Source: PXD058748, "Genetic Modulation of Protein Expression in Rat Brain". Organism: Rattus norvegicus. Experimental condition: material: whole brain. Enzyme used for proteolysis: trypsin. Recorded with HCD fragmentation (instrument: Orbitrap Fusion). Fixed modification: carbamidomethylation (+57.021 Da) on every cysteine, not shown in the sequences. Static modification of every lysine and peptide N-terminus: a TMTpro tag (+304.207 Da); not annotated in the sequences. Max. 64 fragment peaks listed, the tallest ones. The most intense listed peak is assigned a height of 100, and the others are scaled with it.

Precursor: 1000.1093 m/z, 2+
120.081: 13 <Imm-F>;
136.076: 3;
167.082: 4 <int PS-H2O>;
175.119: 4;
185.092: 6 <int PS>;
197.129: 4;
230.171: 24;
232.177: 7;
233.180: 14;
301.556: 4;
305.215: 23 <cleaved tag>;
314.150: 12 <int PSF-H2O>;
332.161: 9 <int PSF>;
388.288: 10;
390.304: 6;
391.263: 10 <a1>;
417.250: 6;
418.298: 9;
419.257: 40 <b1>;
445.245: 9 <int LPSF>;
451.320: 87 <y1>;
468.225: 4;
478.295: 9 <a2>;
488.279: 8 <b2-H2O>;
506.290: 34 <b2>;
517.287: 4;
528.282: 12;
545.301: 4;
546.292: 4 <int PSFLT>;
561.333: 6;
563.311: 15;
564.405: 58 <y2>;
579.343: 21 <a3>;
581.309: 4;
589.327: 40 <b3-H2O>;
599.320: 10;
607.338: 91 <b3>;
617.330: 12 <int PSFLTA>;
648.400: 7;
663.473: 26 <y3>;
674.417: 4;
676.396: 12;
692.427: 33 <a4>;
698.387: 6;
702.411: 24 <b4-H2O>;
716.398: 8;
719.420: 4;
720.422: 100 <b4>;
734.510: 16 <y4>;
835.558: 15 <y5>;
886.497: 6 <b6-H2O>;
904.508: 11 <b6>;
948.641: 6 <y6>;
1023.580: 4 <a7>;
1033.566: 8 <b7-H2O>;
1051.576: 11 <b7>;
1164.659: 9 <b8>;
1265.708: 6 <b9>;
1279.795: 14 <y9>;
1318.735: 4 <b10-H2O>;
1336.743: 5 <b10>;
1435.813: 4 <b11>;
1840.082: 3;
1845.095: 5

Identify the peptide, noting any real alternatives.
NSTLPSFLTAVLK (prob. 0.99)